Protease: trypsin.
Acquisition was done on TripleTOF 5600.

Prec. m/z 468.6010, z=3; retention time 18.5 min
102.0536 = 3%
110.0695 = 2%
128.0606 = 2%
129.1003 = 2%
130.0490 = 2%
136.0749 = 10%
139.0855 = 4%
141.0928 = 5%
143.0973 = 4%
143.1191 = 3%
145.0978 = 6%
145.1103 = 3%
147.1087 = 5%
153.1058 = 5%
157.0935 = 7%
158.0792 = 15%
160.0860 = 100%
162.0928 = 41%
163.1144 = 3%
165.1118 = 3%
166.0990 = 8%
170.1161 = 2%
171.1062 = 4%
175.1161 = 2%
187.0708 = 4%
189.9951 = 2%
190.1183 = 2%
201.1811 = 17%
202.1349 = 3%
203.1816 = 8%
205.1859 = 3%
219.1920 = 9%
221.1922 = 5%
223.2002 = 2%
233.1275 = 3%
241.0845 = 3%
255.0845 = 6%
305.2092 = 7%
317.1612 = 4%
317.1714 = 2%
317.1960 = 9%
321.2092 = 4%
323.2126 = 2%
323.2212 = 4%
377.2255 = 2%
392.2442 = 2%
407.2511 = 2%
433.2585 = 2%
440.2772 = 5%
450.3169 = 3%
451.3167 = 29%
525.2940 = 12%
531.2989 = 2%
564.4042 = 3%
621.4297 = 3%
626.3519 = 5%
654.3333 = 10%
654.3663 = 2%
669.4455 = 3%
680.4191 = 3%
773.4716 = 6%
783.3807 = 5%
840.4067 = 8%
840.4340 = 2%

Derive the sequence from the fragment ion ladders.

At charge 3+, a precursor m/z of 468.6010 gives a neutral mass of 1402.781 Da.

y series | from C-terminus | start H2O + H+ (19.018):
y1 451.3167: +432.2989 = K(+304.21)
y2 564.4042: +113.0875 = L/I
y3 621.4297: +57.0255 = G
MH+ - last y ion: 782.36 = a gap (residues unknown)

b ions read from the N-terminal end; the starting point is a proton (1.007):
b2 525.2940: +524.2867 = a gap (could be G + Y, after taking off the terminal +304.21, in either order)
b3 654.3333: +129.0393 = E
b4 783.3807: +129.0474 = E
b5 840.4067: +57.0260 = G
From: last b ion; to: whole peptide (MH+ - H2O); difference: 545.37 = a gap (could be K(+304.21) + L/I, in either order)

The steps fix [gap 524.2867]EEGLK[+304.2054], where a mass stands for residues that they leave open. L = Leu or Ile.

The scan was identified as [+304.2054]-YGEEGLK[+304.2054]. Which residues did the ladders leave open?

524.2867 = [+304.2054]-YG (calculated 524.290)
Peptide mass: 1402.792 Da (calculated).

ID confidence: 98%
Annotation: 102.0536 -> imm. E, 136.0749 -> imm. Y, 305.2092 -> cleaved tag, 440.2772 -> a1, 451.3167 -> y1, 525.2940 -> b2, 564.4042 -> y2, 621.4297 -> y3, 626.3519 -> a3, 654.3333 -> b3, 783.3807 -> b4, 840.4067 -> b5